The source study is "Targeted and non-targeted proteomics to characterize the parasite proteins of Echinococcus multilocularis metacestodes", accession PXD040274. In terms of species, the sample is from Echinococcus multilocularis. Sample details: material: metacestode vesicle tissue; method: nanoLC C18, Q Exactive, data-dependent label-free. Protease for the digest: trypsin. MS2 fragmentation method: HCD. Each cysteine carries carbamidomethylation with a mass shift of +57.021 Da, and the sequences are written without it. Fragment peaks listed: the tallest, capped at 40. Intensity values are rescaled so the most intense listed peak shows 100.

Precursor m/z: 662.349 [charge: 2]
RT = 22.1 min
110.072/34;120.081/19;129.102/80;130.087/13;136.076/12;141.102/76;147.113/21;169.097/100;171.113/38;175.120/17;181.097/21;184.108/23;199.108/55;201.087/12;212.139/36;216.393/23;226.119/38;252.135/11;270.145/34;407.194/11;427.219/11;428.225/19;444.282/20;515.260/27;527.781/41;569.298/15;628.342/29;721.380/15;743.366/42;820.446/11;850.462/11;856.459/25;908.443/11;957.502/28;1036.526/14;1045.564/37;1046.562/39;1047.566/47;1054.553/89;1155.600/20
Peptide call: APTPTLDLSSGHK
Confidence: 99%
Modifications: none; Elemental formula: C57H94N16O20; Calculated monoisotopic mass: 1322.6830 Da; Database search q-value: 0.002; From protein: Aldo keto reductase (EmuJ_000155500, A0A087VZE3); Residues: 23-35; Organism: Echinococcus multilocularis; Neutral mass: 1322.683 Da; Peptide ends: one end was not made by the enzyme; Stretches of unproven order: A1-P2, S10-H12
Explained peaks: [(110.072, "H immonium"), (129.102, "y1-H2O"), (130.087, "y1-NH3"), (141.102, "a2"), (147.113, "y1"), (169.097, "b2"), (171.113, "PT-CO internal"), (181.097, "PT-H2O internal"), (199.108, "PT internal"), (252.135, "b3-H2O"), (270.145, "b3"), (427.219, "PTLD internal"), (428.225, "y4"), (515.260, "y5"), (527.781, "y10++"), (569.298, "y11-H2O++"), (628.342, "y6"), (743.366, "y7"), (856.459, "y8"), (957.502, "y9"), (1054.553, "y10"), (1155.600, "y11")]